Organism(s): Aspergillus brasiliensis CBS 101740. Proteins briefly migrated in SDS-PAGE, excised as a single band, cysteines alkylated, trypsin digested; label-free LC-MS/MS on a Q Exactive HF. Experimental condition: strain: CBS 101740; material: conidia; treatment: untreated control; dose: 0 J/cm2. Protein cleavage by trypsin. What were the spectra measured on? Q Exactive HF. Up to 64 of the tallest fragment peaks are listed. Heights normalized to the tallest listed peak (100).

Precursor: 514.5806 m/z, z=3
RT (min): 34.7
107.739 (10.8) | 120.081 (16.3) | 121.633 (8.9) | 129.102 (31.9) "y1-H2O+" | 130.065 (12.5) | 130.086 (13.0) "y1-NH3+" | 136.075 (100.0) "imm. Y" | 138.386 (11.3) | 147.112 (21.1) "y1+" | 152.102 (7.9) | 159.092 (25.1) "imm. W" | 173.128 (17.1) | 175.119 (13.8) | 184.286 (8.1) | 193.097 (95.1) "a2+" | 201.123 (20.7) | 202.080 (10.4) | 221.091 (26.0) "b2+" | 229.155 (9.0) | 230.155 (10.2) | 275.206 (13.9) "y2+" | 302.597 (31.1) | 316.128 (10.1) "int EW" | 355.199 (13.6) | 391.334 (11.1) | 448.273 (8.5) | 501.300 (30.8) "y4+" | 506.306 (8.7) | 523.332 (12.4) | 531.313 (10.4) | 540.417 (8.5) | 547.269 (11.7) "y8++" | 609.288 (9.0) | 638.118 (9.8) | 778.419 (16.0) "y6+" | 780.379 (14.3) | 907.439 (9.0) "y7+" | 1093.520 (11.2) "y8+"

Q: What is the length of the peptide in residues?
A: Number of residues: 12.

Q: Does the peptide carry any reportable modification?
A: None.

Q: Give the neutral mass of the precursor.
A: By the relation M = (m/z − 1.00728) × 3, M is 1540.720 Da.

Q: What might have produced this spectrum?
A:
1. GYVEWENYPEKK: 99%

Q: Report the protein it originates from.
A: Oxidoreductase molybdopterin-binding domain-containing protein (ASPBRDRAFT_173972, A0A1L9UNY7), residues 82 to 93.

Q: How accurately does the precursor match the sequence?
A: From the calculated m/z, 514.5805, an error of +0.1 ppm follows.

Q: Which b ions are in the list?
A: b2.

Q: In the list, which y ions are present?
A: y1, y2, y4, y6, y7 and y8.